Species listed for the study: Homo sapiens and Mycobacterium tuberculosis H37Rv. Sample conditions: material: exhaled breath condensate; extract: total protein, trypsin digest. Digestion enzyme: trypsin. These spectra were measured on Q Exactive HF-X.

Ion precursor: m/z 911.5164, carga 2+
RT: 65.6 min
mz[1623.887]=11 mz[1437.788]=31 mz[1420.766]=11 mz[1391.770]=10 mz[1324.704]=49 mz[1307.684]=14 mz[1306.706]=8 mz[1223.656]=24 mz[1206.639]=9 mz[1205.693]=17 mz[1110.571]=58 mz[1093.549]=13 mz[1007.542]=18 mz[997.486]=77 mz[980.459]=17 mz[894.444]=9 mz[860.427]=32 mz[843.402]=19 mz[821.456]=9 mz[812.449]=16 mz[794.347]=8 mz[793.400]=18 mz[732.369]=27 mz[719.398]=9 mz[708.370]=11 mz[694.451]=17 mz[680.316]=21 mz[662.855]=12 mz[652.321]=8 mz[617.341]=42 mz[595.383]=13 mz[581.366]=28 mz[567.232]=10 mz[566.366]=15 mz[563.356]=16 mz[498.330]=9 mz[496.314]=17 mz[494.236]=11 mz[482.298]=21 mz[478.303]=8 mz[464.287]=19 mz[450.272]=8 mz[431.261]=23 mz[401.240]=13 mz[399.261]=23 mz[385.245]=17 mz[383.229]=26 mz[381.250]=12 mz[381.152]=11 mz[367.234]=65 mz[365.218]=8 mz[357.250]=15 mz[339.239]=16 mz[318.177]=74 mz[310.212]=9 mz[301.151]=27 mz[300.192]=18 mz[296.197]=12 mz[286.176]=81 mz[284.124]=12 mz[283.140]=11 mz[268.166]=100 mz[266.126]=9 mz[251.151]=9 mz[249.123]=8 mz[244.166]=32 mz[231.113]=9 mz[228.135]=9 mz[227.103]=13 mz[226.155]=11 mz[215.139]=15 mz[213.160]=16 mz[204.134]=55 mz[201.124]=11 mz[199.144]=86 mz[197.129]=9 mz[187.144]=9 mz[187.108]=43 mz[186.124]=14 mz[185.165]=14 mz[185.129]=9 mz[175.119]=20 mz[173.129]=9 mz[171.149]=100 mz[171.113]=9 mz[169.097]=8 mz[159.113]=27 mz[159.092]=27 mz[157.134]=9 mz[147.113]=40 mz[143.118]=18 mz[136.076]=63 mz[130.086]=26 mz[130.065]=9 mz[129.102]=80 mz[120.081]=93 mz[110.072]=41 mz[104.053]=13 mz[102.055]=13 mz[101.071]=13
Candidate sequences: none found